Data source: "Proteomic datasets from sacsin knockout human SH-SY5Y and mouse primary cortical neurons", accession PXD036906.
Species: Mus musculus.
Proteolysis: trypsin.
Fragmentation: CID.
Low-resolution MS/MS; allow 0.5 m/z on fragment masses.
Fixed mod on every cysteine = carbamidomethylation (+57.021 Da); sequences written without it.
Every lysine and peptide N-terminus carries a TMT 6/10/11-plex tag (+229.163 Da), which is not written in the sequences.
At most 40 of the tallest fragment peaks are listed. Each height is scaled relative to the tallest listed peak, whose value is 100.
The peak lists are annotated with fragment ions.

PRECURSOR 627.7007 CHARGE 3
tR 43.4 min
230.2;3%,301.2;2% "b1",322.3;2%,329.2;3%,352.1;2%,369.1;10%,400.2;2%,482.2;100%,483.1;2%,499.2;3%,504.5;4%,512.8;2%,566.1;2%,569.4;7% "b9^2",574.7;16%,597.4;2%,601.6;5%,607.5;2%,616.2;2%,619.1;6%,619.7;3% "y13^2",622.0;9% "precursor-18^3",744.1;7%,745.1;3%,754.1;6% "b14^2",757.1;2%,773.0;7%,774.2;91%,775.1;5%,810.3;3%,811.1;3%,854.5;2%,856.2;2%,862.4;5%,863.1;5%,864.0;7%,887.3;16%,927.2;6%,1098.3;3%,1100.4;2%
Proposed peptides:
  ASVRPLNGLPASGGLSR | highly likely
PTMs: only the fixed ones | Chemical formula: C78[13C]4H142N25[15N]O24 | Monoisotopic mass: 1880.0795 Da | Precursor mass error: +0.4 ppm | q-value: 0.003 | Protein's organism: Mus musculus